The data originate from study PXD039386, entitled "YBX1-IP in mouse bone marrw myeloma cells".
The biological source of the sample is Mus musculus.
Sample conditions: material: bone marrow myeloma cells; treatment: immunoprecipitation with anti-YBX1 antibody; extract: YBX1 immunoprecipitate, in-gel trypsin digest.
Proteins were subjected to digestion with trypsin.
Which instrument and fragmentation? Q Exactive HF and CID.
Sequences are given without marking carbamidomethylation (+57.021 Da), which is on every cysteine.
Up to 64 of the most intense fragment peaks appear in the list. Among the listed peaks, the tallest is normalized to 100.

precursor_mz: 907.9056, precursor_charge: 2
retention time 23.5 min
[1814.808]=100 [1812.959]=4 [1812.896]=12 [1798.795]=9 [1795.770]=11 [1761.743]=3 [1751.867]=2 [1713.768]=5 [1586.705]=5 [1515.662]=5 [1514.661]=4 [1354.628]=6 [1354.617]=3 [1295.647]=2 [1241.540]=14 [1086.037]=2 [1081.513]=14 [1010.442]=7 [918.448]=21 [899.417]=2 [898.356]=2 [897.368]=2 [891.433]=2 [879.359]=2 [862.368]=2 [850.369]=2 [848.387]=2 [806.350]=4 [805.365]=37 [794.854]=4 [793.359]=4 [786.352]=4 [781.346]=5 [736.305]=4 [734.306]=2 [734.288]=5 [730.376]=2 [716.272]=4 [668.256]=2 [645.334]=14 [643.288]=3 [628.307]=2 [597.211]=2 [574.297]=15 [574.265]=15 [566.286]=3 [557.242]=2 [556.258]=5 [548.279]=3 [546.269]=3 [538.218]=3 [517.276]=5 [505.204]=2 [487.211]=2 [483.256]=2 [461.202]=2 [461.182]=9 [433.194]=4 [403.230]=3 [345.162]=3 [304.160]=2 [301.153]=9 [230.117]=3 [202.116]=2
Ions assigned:
304.16 → y2 +ER
403.23 → y3 +V
517.28 → y4 +N
574.30 → y5 +G
645.33 → y6 +A
805.37 → y7 +C
918.45 → y8 +I
1081.51 → y9 +Y
1241.54 → y10 +C
1354.63 → y11 +L
1514.66 → y12 +C
793.36 → y13^2 +A
1713.77 → y14 +Q
230.12 → b2 +TQ
301.15 → b3 +A
461.18 → b4 +C
574.27 → b5 +L
734.29 → b6 +C
897.37 → b7 +Y
1010.44 → b8 +I
628.31 → y6-17
848.39 → y14-18^2
556.26 → b5-18
557.24 → b5-17
716.27 → b6-18
879.36 → b7-18
202.12 → a2
546.27 → a5
1814.81 → p
345.16 → int ACL
1515.66 → y12 isotope
Proposed peptide: TQACLCYICAGNVER
Confidence in the match: 0.99
Mass error: +3.1 ppm; Intensity explained: 74%; Source protein: Protein transport protein Sec31A (Sec31a, Q3UPL0); Stretches of unproven order: E14-R15